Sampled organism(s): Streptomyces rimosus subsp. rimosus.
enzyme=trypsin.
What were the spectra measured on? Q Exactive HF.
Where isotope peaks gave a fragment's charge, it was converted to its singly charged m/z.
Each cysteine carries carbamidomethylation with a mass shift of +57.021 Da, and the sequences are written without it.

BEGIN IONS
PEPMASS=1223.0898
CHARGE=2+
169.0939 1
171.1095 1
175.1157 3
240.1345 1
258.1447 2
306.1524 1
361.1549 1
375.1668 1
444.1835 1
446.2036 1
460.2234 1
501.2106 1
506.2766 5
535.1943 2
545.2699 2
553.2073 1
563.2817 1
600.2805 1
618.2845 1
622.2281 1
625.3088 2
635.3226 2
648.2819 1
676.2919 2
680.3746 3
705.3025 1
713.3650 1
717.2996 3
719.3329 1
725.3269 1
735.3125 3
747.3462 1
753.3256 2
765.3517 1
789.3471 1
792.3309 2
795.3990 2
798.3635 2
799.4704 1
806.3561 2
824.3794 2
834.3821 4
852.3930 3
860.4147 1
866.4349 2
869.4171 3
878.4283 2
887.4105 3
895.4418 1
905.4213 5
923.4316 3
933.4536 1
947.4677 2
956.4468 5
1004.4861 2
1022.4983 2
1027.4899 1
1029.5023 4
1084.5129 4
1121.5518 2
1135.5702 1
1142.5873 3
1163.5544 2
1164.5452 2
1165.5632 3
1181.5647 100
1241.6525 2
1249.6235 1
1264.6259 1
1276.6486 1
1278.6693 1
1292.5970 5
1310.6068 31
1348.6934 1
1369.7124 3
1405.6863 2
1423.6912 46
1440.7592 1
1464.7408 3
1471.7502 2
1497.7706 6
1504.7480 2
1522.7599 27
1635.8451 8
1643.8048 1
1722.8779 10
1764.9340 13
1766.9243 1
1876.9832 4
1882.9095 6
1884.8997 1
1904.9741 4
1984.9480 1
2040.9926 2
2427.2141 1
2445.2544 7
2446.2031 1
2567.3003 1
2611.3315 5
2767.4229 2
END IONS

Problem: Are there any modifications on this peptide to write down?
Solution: No reportable modification.

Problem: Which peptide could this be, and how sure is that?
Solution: AVSFGTCSLVLEPGASAYESLMR (almost certain)

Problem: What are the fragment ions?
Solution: 1181.5647 (y11+), 1423.6912 (y13+), 1310.6068 (y12+), 1522.7599 (y14+), 1722.8779 (y16+), 1635.8451 (y15+), 1882.9095 (y17+), 506.2766 (y4+), 905.4213 (b9-H2O+), 956.4468 (y8+), 1292.5970 (y12-H2O+), 1084.5129 (y10+), 923.4316 (b9+), 852.3930 (y7-NH3+), 869.4171 (y7+), 1022.4983 (b10+), 1164.5452 (y11-NH3+), 1004.4861 (b10-H2O+), 1405.6863 (y13-H2O+), 545.2699 (b6-H2O+), 792.3309 (b8-H2O+), 2040.9926 (y19+), 1163.5544 (y11-H2O+), 635.3226 (y5+), 258.1447 (b3+), 1504.7480 (y14-H2O+), 705.3025 (b7-H2O+), 563.2817 (b6+), 460.2234 (internal-CSLV), 895.4418 (a9+), 240.1345 (b3-H2O+), 361.1549 (internal-CSL), 1027.4899 (y9+), 1264.6259 (b12+)

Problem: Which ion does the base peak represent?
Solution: You are looking at y11+ at m/z 1181.5647, which corresponds to the last 11 residues (PGASAYESLMR), charge 1+.

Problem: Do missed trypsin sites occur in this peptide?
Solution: Missed cleavages: none.

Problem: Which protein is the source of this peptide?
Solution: 2-dehydro-3-deoxygluconokinase (kdgK4, A0ABY3ZB61), residues 125 to 147.